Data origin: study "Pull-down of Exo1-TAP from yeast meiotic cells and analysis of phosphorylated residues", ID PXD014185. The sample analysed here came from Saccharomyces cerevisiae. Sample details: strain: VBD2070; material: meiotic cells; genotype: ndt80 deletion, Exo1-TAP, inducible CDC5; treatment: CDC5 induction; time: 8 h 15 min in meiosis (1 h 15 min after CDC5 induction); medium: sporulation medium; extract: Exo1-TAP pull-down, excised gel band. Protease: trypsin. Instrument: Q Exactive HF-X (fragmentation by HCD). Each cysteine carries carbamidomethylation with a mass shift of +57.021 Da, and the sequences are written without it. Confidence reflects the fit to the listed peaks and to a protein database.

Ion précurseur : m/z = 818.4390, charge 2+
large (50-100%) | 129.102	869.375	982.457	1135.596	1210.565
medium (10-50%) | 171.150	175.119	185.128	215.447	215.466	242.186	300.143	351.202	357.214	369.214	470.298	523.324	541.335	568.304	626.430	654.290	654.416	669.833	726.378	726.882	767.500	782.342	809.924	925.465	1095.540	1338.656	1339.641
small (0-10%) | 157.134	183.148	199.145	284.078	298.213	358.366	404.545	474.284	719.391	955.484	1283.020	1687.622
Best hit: LALKDIISQNYSDR (prob. 99%)
Modified residues: none
Monoisotopic mass: 1634.8628 Da
Precursor mass error: +0.4 ppm
Intensity explained: 63%
Backbone bonds with an ion: 9 of 13
Protein match: Sporulation-specific protein 22 (SPO22, P40511)
Location: 474-487
Neutral mass: 1634.863 Da
Residues whose order the peaks leave open: L1-A2, N10-D13
Peak identities: [(1210.565, "y10"), (869.375, "y7"), (982.457, "y8"), (1095.540, "y9"), (185.128, "b2"), (242.186, "internal-LK"), (541.335, "b5"), (669.833, "y11²⁺"), (175.119, "y1"), (654.416, "b6"), (1338.656, "y11"), (726.882, "y12²⁺ M+1"), (726.378, "y12²⁺"), (654.290, "y5"), (767.500, "b7"), (357.214, "internal-LKD"), (470.298, "internal-LKDI"), (782.342, "y6"), (809.924, "p-NH3²⁺"), (523.324, "b5-H2O"), (157.134, "a2"), (298.213, "b3")]